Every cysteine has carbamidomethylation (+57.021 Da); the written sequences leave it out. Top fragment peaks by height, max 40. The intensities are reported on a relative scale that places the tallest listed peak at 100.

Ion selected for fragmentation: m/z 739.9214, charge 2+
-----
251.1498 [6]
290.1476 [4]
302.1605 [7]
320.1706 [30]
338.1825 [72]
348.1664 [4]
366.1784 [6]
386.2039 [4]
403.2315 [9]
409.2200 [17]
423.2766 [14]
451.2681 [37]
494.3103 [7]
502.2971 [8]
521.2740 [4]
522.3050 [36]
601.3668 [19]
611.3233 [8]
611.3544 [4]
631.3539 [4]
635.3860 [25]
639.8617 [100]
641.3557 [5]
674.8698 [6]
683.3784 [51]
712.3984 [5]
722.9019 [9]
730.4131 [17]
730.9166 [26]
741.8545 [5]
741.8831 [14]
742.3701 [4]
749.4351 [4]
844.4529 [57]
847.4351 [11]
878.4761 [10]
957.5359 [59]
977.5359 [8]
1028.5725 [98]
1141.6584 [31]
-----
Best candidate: ISHLALNEVVIDR
Conf.: almost certain
Theoretical neutral mass: 1477.8253 Da | Mass error: +2.0 ppm | Intensity explained: 89% | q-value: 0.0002 | Neutral mass: 1477.828 Da
Fragment matches:
* 639.86 = y11 2+
* 1028.57 = y9
* 338.18 = b3
* 957.54 = y8
* 844.45 = y7
* 683.38 = y12 2+
* 451.27 = b4
* 522.31 = b5
* 1141.66 = y10
* 320.17 = b3-H2O
* 730.92 = prec-H2O 2+
* 635.39 = b6
* 601.37 = y5
* 730.41 = y6
* 409.22 = internal SHLA
* 878.48 = b8
* 403.23 = y3
* 502.30 = y4
* 977.54 = b9
* 494.31 = a5
* 674.87 = y12-NH3 2+
* 251.15 = internal HL
* 712.40 = y6-H2O
* 386.20 = y3-NH3
* 290.15 = y2
* 749.44 = b7
* 631.35 = y11-NH3 2+

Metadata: Derived from Adineta vaga. Soluble protein extraction by Dounce lysis, dialysis, FASP tryptic digestion, nanoUHPLC (C18 25 cm) on timsTOF Pro (Bruker) nanoLC-MS/MS. Proteins were cut into peptides with trypsin. Note that the instrument was timsTOF Pro.